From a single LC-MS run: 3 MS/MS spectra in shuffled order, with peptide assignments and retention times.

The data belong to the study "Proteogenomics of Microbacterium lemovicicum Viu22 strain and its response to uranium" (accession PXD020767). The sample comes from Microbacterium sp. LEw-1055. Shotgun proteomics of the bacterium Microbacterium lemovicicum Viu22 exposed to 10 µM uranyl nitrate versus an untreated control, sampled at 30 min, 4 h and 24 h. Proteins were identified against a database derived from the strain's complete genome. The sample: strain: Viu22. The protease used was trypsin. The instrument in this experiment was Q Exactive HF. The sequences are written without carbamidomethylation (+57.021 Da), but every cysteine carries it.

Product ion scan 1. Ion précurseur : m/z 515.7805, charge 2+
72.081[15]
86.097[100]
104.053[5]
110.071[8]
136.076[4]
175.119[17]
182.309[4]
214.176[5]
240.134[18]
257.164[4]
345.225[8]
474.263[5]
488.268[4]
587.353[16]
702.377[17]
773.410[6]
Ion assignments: 72.081 imm. V; 86.097 imm. L/I; 175.119 y(1); 240.134 b(3)-H2O; 257.164 y(2)-NH3; 345.225 y(3); 474.263 y(4); 587.353 y(5); 702.377 y(6); 773.410 y(7)
Suggested sequence: GSLADLEAVR, probability 99%
Recorded at 64.2 min

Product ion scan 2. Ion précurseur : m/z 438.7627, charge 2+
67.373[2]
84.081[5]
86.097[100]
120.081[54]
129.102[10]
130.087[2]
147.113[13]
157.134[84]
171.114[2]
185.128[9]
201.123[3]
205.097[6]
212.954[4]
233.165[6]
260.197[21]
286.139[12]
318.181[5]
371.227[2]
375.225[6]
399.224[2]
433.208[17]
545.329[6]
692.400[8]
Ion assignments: 84.081 imm. K-NH3; 86.097 imm. L/I; 120.081 imm. F; 129.102 y(1)-H2O; 130.087 y(1)-NH3; 147.113 y(1); 157.134 a(2); 171.114 int. GL; 185.128 b(2); 205.097 int. FG; 260.197 y(2); 286.139 int. GLD; 318.181 int. IFG; 375.225 y(3); 399.224 int. GLDI; 433.208 int. FGLD; 545.329 y(5); 692.400 y(6)
Suggested sequence: AIFGLDIK, probability 99%
Recorded at 88.3 min

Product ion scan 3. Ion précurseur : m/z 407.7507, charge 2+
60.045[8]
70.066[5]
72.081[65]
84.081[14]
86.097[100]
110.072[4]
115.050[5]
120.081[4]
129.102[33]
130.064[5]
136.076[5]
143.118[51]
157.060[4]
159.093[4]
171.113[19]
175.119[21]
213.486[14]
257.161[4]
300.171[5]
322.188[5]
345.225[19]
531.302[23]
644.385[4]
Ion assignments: 72.081 imm. V; 86.097 imm. L/I; 143.118 a(2); 159.093 imm. W; 171.113 b(2); 175.119 y(1); 257.161 y(2)-NH3; 300.171 int. IW; 345.225 y(3); 531.302 y(4); 644.385 y(5)
Suggested sequence: AVIWAVR, probability 95%
Recorded at 65.0 min